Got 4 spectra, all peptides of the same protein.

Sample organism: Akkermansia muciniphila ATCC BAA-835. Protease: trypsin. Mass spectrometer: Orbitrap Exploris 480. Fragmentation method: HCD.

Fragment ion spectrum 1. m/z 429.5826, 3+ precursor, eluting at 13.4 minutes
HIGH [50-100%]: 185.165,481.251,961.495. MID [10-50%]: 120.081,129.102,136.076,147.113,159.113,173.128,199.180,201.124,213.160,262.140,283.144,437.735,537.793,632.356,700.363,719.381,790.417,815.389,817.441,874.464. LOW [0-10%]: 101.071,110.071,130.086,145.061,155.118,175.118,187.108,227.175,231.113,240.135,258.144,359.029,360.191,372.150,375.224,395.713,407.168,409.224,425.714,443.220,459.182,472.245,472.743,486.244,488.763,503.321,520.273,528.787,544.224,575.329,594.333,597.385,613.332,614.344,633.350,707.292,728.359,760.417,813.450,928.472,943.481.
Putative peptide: VILSGGQEKIDK
Estimated confidence: 0.99
Fragment annotation: y1 at 147.113 | y2 at 262.140 | y3 at 375.224 | y4 at 503.321 | y5 at 632.356 | y6 at 760.417 | y7 at 817.441 | y7++ at 409.224 | y8 at 874.464 | y8++ at 437.735 | y9 at 961.495 | y9++ at 481.251 | y10++ at 537.793 | y11++ at 594.333 | b2 at 213.160 | y1-H2O at 129.102 | y1-NH3 at 130.086 | y9-H2O at 943.481 | y9-H2O++ at 472.245 | y10-H2O++ at 528.787 | a2 at 185.165 | internal SG at 145.061 | internal LS-CO at 173.128 | internal IL-CO at 199.180 | internal LS at 201.124 | internal IL at 227.175 | internal EK-H2O at 240.135 | internal EK at 258.144 | internal GGQE at 372.150 | Imm-Q at 101.071

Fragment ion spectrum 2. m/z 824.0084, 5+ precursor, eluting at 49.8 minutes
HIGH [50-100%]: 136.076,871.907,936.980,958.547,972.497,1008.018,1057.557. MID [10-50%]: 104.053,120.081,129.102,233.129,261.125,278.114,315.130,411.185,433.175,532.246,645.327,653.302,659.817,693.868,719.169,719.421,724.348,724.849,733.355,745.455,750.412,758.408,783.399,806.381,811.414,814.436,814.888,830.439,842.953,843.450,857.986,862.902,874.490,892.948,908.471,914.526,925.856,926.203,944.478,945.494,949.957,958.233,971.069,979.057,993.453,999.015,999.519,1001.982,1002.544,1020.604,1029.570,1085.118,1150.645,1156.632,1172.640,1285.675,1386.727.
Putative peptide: QGELLEEYREAFYNPYVAAGMGQITEVINPEETRAK
Estimated confidence: 0.99
Fragment annotation: y7 at 830.439 | y8 at 944.478 | y9 at 1057.557 | y10 at 1156.632 | y11 at 1285.675 | y12 at 1386.727 | y12++ at 693.868 | y13++ at 750.412 | y14++ at 814.436 | y15++ at 842.953 | y16++ at 908.471 | y17++ at 936.980 | y18++ at 972.497 | y19++ at 1008.018 | b3 at 315.130 | b11++ at 659.817 | b12++ at 733.355 | b13++ at 814.888 | b14++ at 871.907 | y1-H2O at 129.102 | y19-H2O++ at 999.015 | y19-NH3++ at 999.519 | b4-NH3 at 411.185 | b12-H2O++ at 724.348 | b12-NH3++ at 724.849 | b13-NH3++ at 806.381 | b14-H2O++ at 862.902 | b16-NH3++ at 993.453 | internal PY-CO at 233.129 | internal PY at 261.125 | internal YN at 278.114 | Imm-M at 104.053 | Imm-F at 120.081 | Imm-Y at 136.076 | y15++ iso1 at 843.450
Likely also present: ATMEVILATKIEGLGAEADLVTVK (3+, m/z 824.80): b4 at 433.175 | b5 at 532.246 | b6 at 645.327 | y8 at 874.490 | y10 at 1002.544

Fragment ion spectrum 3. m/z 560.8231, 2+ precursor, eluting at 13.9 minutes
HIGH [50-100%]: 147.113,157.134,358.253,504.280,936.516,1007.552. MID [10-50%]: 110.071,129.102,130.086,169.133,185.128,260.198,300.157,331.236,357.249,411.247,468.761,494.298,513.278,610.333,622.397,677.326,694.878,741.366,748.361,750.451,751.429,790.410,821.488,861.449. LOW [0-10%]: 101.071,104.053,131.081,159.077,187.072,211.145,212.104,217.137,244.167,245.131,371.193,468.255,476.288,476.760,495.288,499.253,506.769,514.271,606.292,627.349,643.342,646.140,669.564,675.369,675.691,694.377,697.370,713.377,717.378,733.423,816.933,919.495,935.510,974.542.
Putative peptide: IADAQKYALK
Estimated confidence: 0.99
Fragment annotation: y1 at 147.113 | y2 at 260.198 | y3 at 331.236 | y4 at 494.298 | y5 at 622.397 | y6 at 750.451 | y7 at 821.488 | y7++ at 411.247 | y8 at 936.516 | y8++ at 468.761 | y9 at 1007.552 | y9++ at 504.280 | b2 at 185.128 | b3 at 300.157 | b4 at 371.193 | b5 at 499.253 | b6 at 627.349 | b7 at 790.410 | b8 at 861.449 | y1-H2O at 129.102 | y1-NH3 at 130.086 | y4-H2O at 476.288 | y6-NH3 at 733.423 | y8-NH3 at 919.495 | a2 at 157.134 | internal AD-CO at 159.077 | internal AD at 187.072 | Imm-Q at 101.071

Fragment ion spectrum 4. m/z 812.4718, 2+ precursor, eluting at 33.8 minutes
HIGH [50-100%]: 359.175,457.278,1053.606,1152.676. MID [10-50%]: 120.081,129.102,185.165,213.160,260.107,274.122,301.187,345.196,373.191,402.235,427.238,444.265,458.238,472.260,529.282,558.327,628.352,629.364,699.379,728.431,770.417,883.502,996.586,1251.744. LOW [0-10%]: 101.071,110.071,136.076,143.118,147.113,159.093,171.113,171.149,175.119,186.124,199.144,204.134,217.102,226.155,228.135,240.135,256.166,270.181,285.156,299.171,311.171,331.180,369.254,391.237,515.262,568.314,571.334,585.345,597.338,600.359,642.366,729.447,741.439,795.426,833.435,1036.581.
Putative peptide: ICGVVVGIIANQPNVK
Estimated confidence: 0.99
Fragment annotation: y1 at 147.113 | y4 at 457.278 | y6 at 699.379 | y7 at 770.417 | y8 at 883.502 | y9 at 996.586 | y10 at 1053.606 | y11 at 1152.676 | y12 at 1251.744 | b2 at 217.102 | b3 at 274.122 | b4 at 373.191 | b5 at 472.260 | b6 at 571.334 | b7 at 628.352 | b8 at 741.439 | y1-H2O at 129.102 | y5-NH3 at 568.314 | y10-NH3 at 1036.581 | a4 at 345.196 | a5 at 444.265 | a7 at 600.359 | internal GI-CO at 143.118 | internal GI at 171.113 | internal VV-CO at 171.149 | internal VV at 199.144 | internal GVV at 256.166 | internal CGV at 260.107 | internal VGI at 270.181 | internal IAN at 299.171 | internal PNV at 311.171 | internal CGVV at 359.175 | internal VVGI at 369.254 | Imm-Q at 101.071

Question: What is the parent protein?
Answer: Carboxyl transferase (Amuc_0201, B2UM96).

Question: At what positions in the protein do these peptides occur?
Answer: VILSGGQEKIDK (18-29), IADAQKYALK (111-120), ICGVVVGIIANQPNVK (318-333), QGELLEEYREAFYNPYVAAGMGQITEVINPEETRAK (461-496).

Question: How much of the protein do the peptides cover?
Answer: Sequence coverage: 74/521 residues, 14%.